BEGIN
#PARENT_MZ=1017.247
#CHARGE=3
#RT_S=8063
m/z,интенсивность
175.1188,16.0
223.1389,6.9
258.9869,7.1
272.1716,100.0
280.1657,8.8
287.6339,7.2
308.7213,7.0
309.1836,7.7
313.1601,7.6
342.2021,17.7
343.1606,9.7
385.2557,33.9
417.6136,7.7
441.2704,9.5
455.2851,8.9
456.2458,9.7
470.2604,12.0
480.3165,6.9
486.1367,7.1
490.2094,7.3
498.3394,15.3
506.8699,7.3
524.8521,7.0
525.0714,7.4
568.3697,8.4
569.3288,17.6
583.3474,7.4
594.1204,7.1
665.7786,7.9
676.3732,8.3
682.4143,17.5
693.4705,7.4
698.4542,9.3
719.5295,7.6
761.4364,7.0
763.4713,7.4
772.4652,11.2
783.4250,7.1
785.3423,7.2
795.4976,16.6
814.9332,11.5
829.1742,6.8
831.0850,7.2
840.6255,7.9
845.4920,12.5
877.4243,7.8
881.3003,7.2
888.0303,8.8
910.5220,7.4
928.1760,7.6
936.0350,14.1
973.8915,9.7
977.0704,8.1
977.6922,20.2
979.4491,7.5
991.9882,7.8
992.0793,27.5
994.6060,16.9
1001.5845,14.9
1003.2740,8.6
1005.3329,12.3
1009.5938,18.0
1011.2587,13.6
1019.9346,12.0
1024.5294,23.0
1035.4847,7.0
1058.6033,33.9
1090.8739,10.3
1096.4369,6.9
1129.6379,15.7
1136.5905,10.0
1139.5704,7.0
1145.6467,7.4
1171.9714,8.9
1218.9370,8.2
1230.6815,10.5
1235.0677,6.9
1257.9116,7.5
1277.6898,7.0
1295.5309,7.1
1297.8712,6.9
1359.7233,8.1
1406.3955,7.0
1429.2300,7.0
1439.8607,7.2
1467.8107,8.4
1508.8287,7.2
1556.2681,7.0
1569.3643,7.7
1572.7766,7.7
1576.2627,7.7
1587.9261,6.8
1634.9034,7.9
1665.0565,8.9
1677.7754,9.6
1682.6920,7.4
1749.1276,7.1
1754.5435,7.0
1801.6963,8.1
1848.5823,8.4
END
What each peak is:
175.1188 y1
272.1716 y2
385.2557 y3
498.3394 y4
698.4542 y6
845.4920 y7
1001.5845 y9
1058.6033 y10
1129.6379 y11
1230.6815 y12
1359.7233 y13
343.1606 b3
456.2458 b4
569.3288 b5
682.4143 b6
795.4976 b7
910.5220 b8
1009.5938 b9
994.6060 y10-CH4SO
342.2021 internal DLL
441.2704 internal LLDV
455.2851 internal DLLL
470.2604 internal QDLL
Best hit: VQDLLLLDVTPLSLGLETAGGVM[Oxidation]TVLIPR (prob. 99%)
Formula: C137H237N33O42S | Calculated monoisotopic mass: 3048.7145 Da | Share of listed intensity explained: 39% | Precursor neutral mass: 3048.719 Da | Order taken from the database: V1-D3, T10-L16, G21-V22, T24-V25

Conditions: The sample analysed here came from Chlamydomonas reinhardtii. The peptides come from proteins digested with trypsin. These spectra were measured on Orbitrap Fusion.